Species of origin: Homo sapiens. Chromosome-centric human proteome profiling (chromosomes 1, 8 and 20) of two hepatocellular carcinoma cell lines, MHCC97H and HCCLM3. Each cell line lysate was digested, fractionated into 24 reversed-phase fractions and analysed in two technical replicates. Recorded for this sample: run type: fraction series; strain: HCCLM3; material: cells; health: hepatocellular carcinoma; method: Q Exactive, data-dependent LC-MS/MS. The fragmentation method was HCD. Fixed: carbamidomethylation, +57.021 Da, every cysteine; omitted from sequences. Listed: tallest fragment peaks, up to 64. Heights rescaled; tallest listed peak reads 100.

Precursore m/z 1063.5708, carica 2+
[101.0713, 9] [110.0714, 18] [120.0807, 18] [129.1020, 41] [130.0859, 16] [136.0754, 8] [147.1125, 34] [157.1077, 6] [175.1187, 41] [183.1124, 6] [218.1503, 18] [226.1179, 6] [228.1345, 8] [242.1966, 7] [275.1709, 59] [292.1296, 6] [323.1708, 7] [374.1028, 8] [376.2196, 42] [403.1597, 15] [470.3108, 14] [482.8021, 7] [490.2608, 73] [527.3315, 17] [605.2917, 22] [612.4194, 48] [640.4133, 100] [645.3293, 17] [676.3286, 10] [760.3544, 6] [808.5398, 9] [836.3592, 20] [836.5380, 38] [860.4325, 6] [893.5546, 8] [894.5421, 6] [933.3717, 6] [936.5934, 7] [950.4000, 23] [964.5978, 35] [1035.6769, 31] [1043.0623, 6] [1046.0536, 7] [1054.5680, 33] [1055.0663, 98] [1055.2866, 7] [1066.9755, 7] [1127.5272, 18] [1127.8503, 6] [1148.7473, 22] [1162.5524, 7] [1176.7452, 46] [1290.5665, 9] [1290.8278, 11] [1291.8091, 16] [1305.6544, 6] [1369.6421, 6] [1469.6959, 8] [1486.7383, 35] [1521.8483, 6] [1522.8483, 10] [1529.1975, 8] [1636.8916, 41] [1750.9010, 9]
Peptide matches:
1. RISLGLPVGAVINCADNTGAK, 0.99
Mods: only the fixed ones
Theoretical neutral mass: 2125.1314 Da
Mass error: -2.0 ppm
Explained intensity: 75%
Protein's organism: Homo sapiens
Measured neutral mass: 2125.127 Da
Residues whose order the peaks leave open: R1-L4, P7-V8, V11-I12
What each peak is: 129.1020 -> y1-H2O; 130.0859 -> y1-NH3; 147.1125 -> y1; 218.1503 -> y2; 228.1345 -> int IN; 242.1966 -> a2; 275.1709 -> y3; 376.2196 -> y4; 470.3108 -> b4; 482.8021 -> b10++; 490.2608 -> y5; 527.3315 -> b5; 605.2917 -> y6; 612.4194 -> a6; 640.4133 -> b6; 676.3286 -> y7; 808.5398 -> a8; 836.3592 -> y8; 836.5380 -> b8; 893.5546 -> b9; 933.3717 -> y9-NH3; 950.4000 -> y9; 964.5978 -> b10; 1054.5680 -> precursor-H2O++; 1055.0663 -> precursor-NH3++; 1148.7473 -> a12; 1162.5524 -> y11; 1176.7452 -> b12; 1469.6959 -> y15-NH3; 1486.7383 -> y15; 1521.8483 -> b15; 1522.8483 -> b15 M+1; 1636.8916 -> b16; 1750.9010 -> b17